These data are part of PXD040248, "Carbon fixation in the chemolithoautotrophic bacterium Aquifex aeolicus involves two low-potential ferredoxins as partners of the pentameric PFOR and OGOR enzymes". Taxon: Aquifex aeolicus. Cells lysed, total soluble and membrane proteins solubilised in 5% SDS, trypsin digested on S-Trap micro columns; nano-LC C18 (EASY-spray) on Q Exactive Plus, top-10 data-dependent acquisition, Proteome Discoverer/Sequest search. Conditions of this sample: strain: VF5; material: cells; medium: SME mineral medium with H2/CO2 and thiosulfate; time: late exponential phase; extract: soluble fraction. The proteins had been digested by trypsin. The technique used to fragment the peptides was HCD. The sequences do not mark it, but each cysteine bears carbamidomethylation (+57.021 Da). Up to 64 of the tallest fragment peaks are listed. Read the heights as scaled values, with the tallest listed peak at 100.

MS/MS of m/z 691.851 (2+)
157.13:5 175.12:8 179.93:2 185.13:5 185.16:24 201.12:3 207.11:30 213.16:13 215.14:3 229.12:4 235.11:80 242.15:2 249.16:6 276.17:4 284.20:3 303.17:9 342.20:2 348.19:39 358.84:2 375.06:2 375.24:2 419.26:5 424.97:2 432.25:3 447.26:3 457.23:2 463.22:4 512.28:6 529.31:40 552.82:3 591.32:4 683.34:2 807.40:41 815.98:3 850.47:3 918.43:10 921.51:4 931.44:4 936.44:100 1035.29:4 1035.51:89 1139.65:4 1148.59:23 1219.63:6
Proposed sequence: YAIVEDYPGVTR [99%]
Modifications: none
Elemental formula: C63H95N15O20
Taxon: Aquifex aeolicus
Observed mass: 1381.687 Da
Marked peaks:
y8 936.44
y9 1035.51
b2 235.11
y7 807.40
y5 529.31
b3 348.19
a2 207.11
int. IV-CO 185.16
y10 1148.59
int. IV 213.16
y8-H2O 918.43
y1 175.12
y11 1219.63
y5-NH3 512.28
int. AI 185.13
int. AI-CO 157.13
a4 419.26
int. VE 229.12
y2 276.17
int. VT 201.12
y4 432.25
int. AIV 284.20
b4 447.26
int. IVED 457.23
p-NH3 2+ 683.34
y3 375.24
int. IVE 342.20